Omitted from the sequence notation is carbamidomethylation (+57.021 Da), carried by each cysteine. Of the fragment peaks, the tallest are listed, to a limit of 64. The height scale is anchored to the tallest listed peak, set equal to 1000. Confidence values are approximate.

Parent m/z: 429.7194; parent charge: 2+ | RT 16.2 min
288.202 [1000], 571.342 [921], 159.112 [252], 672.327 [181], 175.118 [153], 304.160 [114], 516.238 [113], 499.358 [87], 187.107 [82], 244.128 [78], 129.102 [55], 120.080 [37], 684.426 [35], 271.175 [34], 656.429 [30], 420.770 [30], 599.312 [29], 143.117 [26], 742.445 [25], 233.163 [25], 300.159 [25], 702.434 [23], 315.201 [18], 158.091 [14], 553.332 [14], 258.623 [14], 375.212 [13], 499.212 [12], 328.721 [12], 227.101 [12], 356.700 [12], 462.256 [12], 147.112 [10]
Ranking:
  SVGVPDER (very strong, 99%)
Molecular formula: C35H59N11O14; Precursor mass error: -0.1 ppm; Bonds covered: 5 of 7; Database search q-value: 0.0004; Protein's organism: Caenorhabditis elegans; Residues the ladder does not order: S1-V2, P5-D6
Fragment annotation: 159.112 is a2 | 672.327 is y6 | 175.118 is y1 | 304.160 is y2 | 516.238 is y4 | 187.107 is b2 | 244.128 is b3 | 158.091 is y1-NH3 | 258.623 is y4^2 | 499.212 is y4-NH3

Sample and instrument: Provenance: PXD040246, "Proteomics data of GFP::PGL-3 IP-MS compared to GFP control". The material is from Caenorhabditis elegans. The sample: material: embryos; treatment: heat stress (26 °C); extract: GFP-Trap immunoprecipitation. Digest: trypsin. Instrument: Orbitrap Exploris 480 (fragmentation by HCD).